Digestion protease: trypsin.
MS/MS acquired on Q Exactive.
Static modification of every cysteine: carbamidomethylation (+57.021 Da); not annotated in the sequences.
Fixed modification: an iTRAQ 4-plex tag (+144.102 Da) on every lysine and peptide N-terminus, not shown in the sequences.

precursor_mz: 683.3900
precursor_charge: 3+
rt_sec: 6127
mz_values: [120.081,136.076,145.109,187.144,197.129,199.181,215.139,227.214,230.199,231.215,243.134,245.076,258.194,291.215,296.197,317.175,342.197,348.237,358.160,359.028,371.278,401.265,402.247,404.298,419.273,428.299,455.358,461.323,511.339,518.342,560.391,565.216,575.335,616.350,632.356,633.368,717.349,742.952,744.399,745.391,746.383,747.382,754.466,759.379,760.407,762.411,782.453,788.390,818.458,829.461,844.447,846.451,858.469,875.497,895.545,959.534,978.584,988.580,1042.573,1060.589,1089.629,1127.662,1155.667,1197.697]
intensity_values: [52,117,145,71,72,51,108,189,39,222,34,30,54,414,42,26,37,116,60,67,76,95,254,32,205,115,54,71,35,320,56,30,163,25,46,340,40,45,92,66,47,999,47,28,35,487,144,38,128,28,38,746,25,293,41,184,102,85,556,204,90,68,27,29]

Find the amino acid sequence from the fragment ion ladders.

The neutral mass is 2047.148 Da for the 3+ precursor at m/z 683.3900.

The y series goes from the C-terminus, and its starting value is water plus a proton (19.018):
y1 291.215: +272.197 = K(+144.10)
y2 419.273: +128.058 = Q
y3 518.342: +99.069 = V
y4 633.368: +115.026 = D
y5 762.411: +129.043 = E
y6 875.497: +113.086 = L/I
y7 988.580: +113.083 = L/I
y8 1089.629: +101.049 = T
How far from the last y ion to MH+? 958.53 = a gap that this step does not resolve

From a start of one proton (1.007), the b ions read from the N-terminal end:
b1 258.194: +257.187 = L/I with the terminal +144.10
b2 371.278: +113.084 = L/I
b3 428.299: +57.021 = G
b4 575.335: +147.036 = M(+15.99)
b5 632.356: +57.021 = G
b6 747.382: +115.026 = D
b7 846.451: +99.069 = V
b8 959.534: +113.083 = L/I
b9 1060.589: +101.055 = T

The match is ILGM[Oxidation]GDVLTLIEDVQK (calculated mass 2047.148 Da). Note that the steps do not separate L from I.

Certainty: 99%
Identified fragments: 747.382: b6 | 846.451: b7 | 1042.573: b9-H2O | 762.411: y5 | 291.215: y1 | 633.368: y4 | 518.342: y3 | 875.497: y6 | 402.247: y2-NH3 | 419.273: y2 | 1060.589: b9 | 959.534: b8 | 575.335: b4 | 145.109: whole tag | 782.453: b7-CH4SO | 818.458: a7 | 428.299: b3 | 215.139: int. LT | 401.265: y2-H2O | 744.399: y5-H2O | 1089.629: y8 | 988.580: y7 | 371.278: b2 | 197.129: int. LT-H2O | 187.144: int. LT-CO | 745.391: y5-NH3 | 358.160: int. IED | 258.194: b1 | 632.356: b5 | 230.199: a1 | 511.339: b4-CH4SO | 243.134: int. IE | 245.076: int. ED | 1155.667: b10-H2O | 858.469: y6-NH3